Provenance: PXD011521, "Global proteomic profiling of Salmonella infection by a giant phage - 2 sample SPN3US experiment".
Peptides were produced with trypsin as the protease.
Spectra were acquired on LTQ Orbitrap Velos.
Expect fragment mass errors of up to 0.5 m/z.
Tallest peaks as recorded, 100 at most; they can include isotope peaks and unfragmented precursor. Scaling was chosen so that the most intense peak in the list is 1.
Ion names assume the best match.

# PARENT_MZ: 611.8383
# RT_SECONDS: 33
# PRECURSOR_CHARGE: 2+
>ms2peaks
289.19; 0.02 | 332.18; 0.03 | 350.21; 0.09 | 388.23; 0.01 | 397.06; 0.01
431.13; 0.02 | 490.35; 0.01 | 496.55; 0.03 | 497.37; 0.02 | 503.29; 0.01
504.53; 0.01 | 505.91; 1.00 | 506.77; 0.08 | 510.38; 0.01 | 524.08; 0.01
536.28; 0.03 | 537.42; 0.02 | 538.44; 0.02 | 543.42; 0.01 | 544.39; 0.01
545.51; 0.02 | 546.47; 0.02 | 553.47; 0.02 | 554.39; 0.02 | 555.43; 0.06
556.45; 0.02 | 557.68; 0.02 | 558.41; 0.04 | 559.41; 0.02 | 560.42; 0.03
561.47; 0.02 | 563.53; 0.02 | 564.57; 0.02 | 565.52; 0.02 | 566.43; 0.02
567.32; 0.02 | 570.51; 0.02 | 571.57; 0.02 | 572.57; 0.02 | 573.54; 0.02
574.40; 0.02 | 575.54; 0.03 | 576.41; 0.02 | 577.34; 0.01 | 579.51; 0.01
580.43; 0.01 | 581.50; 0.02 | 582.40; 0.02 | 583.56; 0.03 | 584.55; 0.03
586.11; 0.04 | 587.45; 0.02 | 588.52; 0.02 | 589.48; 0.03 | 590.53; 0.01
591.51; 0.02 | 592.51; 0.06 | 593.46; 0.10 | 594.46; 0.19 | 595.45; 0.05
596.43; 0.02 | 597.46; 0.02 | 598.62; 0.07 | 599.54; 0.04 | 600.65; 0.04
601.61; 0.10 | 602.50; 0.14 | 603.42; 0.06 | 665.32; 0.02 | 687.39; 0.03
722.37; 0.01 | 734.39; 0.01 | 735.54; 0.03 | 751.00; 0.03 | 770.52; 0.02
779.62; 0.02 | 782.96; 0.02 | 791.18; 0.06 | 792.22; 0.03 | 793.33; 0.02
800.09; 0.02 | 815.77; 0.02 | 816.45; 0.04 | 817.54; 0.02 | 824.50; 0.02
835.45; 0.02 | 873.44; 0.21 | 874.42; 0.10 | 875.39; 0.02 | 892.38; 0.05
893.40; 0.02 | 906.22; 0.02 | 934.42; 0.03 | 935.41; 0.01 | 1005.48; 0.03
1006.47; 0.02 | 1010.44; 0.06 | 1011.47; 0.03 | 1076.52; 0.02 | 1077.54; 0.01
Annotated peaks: y_3 +AAK at 289.19, y_6 +GLV at 558.41, y_7 +E at 687.39, y_8 +E at 816.45, y_9 +G at 873.44, y_10 +H at 1010.44, y_10^2+ at 505.91, b_3 +LVH at 350.21, b_5 +GE at 536.28, b_6 +E at 665.32, b_8 +GL at 835.45, b_9 +V at 934.42, b_10 +A at 1005.48, b_11 +A at 1076.52, b_3-H2O at 332.18, precursor-H2O^2+ at 602.50, y_8 13C at 817.54, y_9 13C at 874.42, b_9 13C at 935.41, b_10 13C at 1006.47, y_10 13C at 1011.47, b_11 13C at 1077.54
ID: LVHGEEGLVAAK
Confidence: firm, 99%
Mods: none
Chemical formula: C54H91N15O17
Precursor error: -7.9 ppm
Matched intensity: 47%
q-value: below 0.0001
Neutral mass: 1221.662 Da
Order not shown by the fragments: L1-V2, G7-L8